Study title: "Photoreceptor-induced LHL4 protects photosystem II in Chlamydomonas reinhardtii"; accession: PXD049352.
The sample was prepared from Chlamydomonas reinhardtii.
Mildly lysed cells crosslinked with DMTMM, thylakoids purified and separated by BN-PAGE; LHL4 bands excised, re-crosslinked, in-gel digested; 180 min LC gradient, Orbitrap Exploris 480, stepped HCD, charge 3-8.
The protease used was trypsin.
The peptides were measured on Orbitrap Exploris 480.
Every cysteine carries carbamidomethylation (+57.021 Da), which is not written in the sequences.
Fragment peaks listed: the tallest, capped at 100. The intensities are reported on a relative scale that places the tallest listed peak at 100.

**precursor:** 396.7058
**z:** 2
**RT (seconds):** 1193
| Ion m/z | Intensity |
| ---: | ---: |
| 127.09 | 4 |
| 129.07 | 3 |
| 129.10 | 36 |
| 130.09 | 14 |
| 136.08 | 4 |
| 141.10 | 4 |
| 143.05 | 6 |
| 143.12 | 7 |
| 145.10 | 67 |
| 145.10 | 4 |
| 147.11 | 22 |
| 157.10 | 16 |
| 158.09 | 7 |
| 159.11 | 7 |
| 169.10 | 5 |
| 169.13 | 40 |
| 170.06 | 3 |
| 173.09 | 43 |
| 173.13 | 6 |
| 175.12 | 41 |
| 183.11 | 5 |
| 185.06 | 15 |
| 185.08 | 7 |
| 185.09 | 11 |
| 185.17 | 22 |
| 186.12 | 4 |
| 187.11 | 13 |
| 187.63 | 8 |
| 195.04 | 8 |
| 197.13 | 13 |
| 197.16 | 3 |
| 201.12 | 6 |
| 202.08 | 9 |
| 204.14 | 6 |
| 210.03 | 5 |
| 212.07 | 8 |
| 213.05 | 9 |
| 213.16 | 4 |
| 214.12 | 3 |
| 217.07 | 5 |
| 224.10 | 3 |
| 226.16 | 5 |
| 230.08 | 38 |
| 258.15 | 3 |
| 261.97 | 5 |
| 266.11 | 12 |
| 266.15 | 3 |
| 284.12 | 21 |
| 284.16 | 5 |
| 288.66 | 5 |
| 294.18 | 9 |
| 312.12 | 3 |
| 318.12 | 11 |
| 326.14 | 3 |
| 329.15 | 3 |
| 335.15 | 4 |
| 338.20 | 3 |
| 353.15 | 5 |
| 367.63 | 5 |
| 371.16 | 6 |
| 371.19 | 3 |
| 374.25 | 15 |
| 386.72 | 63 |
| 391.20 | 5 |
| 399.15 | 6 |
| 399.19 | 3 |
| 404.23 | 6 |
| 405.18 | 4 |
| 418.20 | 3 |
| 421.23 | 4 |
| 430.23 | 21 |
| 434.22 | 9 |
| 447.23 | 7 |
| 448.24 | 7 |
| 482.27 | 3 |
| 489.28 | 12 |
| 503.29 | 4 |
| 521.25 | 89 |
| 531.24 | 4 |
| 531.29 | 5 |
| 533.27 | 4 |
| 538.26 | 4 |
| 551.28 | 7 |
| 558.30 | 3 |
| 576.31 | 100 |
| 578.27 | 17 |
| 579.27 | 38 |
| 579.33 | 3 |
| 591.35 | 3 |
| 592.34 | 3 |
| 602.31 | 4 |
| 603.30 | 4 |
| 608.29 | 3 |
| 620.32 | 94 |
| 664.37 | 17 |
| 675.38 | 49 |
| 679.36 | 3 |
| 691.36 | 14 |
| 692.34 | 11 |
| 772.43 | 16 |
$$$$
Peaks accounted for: 175.12 -> y1, 335.15 -> y2, 434.22 -> y3, 521.25 -> y4, 620.32 -> y5, 691.36 -> y6, 173.09 -> b2, 158.09 -> y1-NH3, 318.12 -> y2-NH3, 602.31 -> y5-H2O, 145.10 -> a2
ID: TAVSVCR
How sure: 99%
Molecular formula: C31H57N11O11S; Theoretical neutral mass: 791.3960 Da; Error: +1.4 ppm; Explained intensity: 29%; Species: Chlamydomonas reinhardtii
Probably co-isolated: DNVSPVSDAKR, charge 3, m/z 396.54; its peaks: 230.08 -> b2, 329.15 -> b3, 374.25 -> y3, 489.28 -> y4, 576.31 -> y5, 675.38 -> y6, 772.43 -> y7